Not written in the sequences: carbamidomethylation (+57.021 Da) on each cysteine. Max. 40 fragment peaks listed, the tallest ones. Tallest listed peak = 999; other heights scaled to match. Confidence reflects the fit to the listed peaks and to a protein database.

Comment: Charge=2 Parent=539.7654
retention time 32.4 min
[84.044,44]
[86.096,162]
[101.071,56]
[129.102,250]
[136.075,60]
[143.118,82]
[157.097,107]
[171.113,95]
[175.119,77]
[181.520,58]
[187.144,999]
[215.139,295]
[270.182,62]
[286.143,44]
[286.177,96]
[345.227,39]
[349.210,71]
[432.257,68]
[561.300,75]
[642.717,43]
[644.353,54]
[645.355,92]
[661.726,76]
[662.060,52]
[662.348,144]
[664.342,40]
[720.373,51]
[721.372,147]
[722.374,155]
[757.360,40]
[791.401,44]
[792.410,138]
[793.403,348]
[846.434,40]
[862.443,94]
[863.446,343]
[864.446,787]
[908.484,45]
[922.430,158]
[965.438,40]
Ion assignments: 84.044 is immonium E-H2O, 86.096 is immonium L/I, 129.102 is a2, 157.097 is b2, 175.119 is y1, 286.143 is b3, 345.227 is y3, 432.257 is y4, 561.300 is y5, 662.348 is y6, 922.430 is y8
First choice: GVEMTESGLR
Match probability: 99%
Formula: C43H75N13O17S | Calculated mass: 1077.5125 Da | Mass error: +3.5 ppm | Matched intensity: 21% | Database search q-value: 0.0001 | Protein's organism: Toxoplasma gondii | Neutral mass: 1077.516 Da | Residues the ladder does not order: G1-V2, G8-L9
Likely interfering peptide: TLAAGWQTTK [z=2] - 215.139 is b2, 286.177 is b3, 349.210 is y3, 720.373 is y6, 791.401 is y7, 862.443 is y8

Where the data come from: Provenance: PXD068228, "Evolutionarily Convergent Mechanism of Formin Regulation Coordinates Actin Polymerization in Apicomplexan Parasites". The sample analysed here came from Toxoplasma gondii ME49. Digest: trypsin. Tandem mass spectra were obtained on Orbitrap Eclipse.